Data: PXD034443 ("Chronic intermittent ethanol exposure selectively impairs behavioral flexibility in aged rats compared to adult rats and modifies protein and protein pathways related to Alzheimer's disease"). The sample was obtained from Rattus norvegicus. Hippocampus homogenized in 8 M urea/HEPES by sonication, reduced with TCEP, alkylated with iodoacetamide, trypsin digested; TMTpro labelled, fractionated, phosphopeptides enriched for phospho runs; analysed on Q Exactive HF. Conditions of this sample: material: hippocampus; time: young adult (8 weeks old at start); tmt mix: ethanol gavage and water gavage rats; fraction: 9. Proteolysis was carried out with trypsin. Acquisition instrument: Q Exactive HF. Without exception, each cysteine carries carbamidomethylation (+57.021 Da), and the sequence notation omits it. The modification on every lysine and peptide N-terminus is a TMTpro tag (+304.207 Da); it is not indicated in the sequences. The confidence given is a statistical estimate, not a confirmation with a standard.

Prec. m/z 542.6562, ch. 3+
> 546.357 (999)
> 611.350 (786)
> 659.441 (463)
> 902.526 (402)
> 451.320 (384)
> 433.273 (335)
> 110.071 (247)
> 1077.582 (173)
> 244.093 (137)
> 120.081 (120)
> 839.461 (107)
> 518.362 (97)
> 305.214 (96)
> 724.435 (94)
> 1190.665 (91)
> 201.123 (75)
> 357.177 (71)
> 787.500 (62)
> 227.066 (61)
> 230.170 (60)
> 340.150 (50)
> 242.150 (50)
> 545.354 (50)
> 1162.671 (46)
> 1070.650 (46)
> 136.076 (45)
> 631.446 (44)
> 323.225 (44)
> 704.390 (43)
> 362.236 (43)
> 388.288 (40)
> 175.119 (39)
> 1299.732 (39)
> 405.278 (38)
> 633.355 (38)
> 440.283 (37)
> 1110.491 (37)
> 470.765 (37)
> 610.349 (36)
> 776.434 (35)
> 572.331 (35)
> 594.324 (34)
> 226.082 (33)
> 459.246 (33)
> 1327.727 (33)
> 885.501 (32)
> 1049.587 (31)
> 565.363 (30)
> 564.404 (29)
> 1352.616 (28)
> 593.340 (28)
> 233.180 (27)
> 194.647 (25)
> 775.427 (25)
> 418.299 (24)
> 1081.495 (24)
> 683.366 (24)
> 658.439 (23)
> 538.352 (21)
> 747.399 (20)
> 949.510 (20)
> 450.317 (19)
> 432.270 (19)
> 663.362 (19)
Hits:
1. GALLQDICK | 99%
Mods: only the fixed ones; Formula: C59[13C]14H126N14[15N]4O20S; Calculated mass: 1624.9468 Da; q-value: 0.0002; Protein match: WAS/WASL interacting protein family, member 2 (Wipf2, D3ZUD3); Precursor neutral mass: 1624.947 Da; Order not fixed by the main ion series: none
Annotation:
- 242.150: internal-LQ
- 244.093: internal-QD
- 305.214: intact tag
- 357.177: internal-LQD
- 362.236: b1
- 405.278: a2
- 433.273: b2
- 451.320: y1
- 518.362: a3
- 546.357: b3
- 593.340: y2-H2O
- 594.324: y2-NH3
- 611.350: y2
- 631.446: a4
- 659.441: b4
- 724.435: y3
- 787.500: b5
- 839.461: y4
- 885.501: b6-NH3
- 902.526: b6
- 949.510: y5-H2O